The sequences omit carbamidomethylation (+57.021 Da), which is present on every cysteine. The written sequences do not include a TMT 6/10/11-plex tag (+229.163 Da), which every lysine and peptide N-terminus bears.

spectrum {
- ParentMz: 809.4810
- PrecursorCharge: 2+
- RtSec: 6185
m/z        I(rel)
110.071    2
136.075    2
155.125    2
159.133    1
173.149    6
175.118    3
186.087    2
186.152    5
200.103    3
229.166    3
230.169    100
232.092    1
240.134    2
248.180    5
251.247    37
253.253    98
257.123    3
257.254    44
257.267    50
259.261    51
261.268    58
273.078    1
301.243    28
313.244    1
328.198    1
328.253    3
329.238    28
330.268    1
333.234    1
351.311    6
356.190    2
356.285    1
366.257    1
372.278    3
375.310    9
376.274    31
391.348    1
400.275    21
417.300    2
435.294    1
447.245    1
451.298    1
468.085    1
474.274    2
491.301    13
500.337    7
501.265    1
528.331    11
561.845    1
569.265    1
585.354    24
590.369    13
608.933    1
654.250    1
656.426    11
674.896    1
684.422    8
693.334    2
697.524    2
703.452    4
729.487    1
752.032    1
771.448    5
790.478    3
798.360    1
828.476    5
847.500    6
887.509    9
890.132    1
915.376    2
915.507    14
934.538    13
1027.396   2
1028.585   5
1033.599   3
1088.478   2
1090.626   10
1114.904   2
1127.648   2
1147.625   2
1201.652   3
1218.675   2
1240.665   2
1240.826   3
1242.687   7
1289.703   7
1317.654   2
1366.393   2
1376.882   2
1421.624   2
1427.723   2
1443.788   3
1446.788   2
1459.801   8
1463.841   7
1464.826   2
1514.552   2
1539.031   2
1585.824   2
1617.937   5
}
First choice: VAQGVSGSIVDK (0.99)
Modified residues: only the fixed ones
Calculated monoisotopic mass: 1616.9503 Da
Precursor error: -1.8 ppm
Cleavages seen: 11 of 11
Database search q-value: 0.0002
Organism: Mytilus galloprovincialis
Measured neutral mass: 1616.947 Da
Order taken from the database: none
Matched peaks: tag ion = 230.169; SGS internal = 232.092; AQG internal = 257.123; a1 = 301.243; b1 = 329.238; AQGV internal = 356.190; a2 = 372.278; y1 = 376.274; b2 = 400.275; y2-NH3 = 474.274; y2 = 491.301; a3 = 500.337; b3 = 528.331; b4 = 585.354; y3 = 590.369; a5 = 656.426; b5 = 684.422; y4 = 703.452; b6 = 771.448; y5 = 790.478; b7 = 828.476; y6 = 847.500; a8 = 887.509; b8 = 915.507; y7 = 934.538; b9 = 1028.585; y8 = 1033.599; y9 = 1090.626; b10 = 1127.648; y10-NH3 = 1201.652; y10 = 1218.675; b11 = 1242.687

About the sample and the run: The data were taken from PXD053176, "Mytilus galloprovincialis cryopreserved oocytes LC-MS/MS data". This one is from Mytilus galloprovincialis. Conditions of this sample: material: oocytes; multiplexed conditions: seawater control, DMSO 1.5 M, ethylene glycol 1.5 M, each cryoprotectant with flash freezing or monitored slow freezing; fraction: 5. Proteolysis was carried out with trypsin. Measured on LTQ Orbitrap Elite.